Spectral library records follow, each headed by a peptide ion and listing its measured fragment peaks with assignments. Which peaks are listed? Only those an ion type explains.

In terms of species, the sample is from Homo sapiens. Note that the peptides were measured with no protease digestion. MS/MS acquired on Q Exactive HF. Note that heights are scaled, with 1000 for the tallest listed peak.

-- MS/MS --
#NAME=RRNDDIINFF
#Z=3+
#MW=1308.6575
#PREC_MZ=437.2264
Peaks
120.081 | 1000 [immonium F]
166.086 | 209 [y1]
227.176 | 28 [II internal]
271.642 | 107 [b4++]
313.153 | 26 [y2]
313.206 | 43 [b2]
320.152 | 24 [b5-H2O++]
329.156 | 679 [b5++]
385.698 | 211 [b6++]
442.239 | 86 [b7++]
499.261 | 209 [b8++]
640.280 | 35 [b5-NH3]
657.295 | 18 [b5]
753.358 | 25 [b6-NH3]
Estimated probability: 0.99

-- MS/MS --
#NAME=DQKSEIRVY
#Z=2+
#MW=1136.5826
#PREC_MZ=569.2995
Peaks
84.045 | 192 [immonium E-H2O]
84.081 | 641 [immonium K-NH3]
86.097 | 296 [immonium L/I]
88.040 | 186 [a1]
101.071 | 109 [immonium Q]
102.055 | 59 [immonium E]
136.075 | 203 [immonium Y]
182.081 | 154 [y1]
199.071 | 47 [SE-H2O internal]
217.081 | 69 [SE internal]
226.081 | 64 [b2-H2O]
227.065 | 159 [b2-NH3]
244.092 | 195 [b2]
281.149 | 38 [y2]
355.160 | 41 [b3-NH3]
420.223 | 43 [y3-NH3]
437.251 | 120 [y3]
439.243 | 44 [y7-NH3++]
447.755 | 76 [y7++]
486.263 | 72 [SEIR internal]
502.779 | 156 [y8-H2O++]
503.272 | 88 [y8-NH3++]
550.334 | 401 [y4]
679.378 | 218 [y5]
748.395 | 62 [y6-H2O]
766.408 | 1000 [y6]
894.503 | 335 [y7]
Estimated probability: 0.99

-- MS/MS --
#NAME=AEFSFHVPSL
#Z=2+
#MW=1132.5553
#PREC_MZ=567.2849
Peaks
84.045 | 94 [immonium E-H2O]
86.097 | 435 [immonium L/I]
102.055 | 334 [immonium E]
110.071 | 354 [immonium H]
120.081 | 623 [immonium F]
132.102 | 211 [y1]
157.097 | 24 [PS-CO internal]
173.092 | 1000 [a2]
185.091 | 128 [PS internal]
197.127 | 30 [VP internal]
201.087 | 558 [b2]
207.112 | 49 [FS-CO internal]
209.140 | 104 [HV-CO internal]
219.133 | 111 [y2]
235.105 | 38 [FS internal]
237.134 | 167 [HV internal]
257.139 | 47 [FH-CO internal]
285.133 | 106 [FH internal]
316.187 | 186 [y3]
354.156 | 42 [SFH-H2O internal]
372.166 | 338 [SFH internal]
384.201 | 136 [FHV internal]
415.254 | 29 [y4]
471.235 | 191 [SFHV internal]
519.233 | 271 [FSFH internal]
691.314 | 45 [a6]
719.313 | 63 [b6]
Estimated probability: 0.95

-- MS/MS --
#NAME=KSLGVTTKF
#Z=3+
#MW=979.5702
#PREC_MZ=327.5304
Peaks
72.081 | 1000 [immonium V]
74.061 | 285 [immonium T]
84.081 | 981 [immonium K-NH3]
86.097 | 155 [immonium L/I]
101.108 | 36 [a1]
120.081 | 113 [immonium F]
166.086 | 22 [y1]
198.123 | 18 [b2-H2O]
199.107 | 14 [b2-NH3]
216.134 | 22 [b2]
239.636 | 16 [y4-H2O++]
240.133 | 14 [SLG-H2O internal]
258.145 | 31 [SLG internal]
277.154 | 33 [y2-NH3]
294.180 | 159 [y2]
329.220 | 20 [b3]
368.230 | 58 [b4-H2O]
369.213 | 15 [b4-NH3]
377.219 | 13 [y3-H2O]
386.240 | 171 [b4]
395.228 | 67 [y3]
457.315 | 16 [a5]
478.266 | 15 [y4-H2O]
485.308 | 31 [b5]
496.276 | 47 [y4]
Estimated probability: 0.99

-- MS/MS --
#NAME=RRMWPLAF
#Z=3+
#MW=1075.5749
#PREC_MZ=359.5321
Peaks
86.097 | 279 [immonium L/I]
120.081 | 1000 [immonium F]
166.086 | 380 [y1]
237.122 | 30 [y2]
315.667 | 85 [b4++]
364.194 | 206 [b5++]
420.736 | 166 [b6++]
613.305 | 54 [b4-NH3]
Estimated probability: 0.98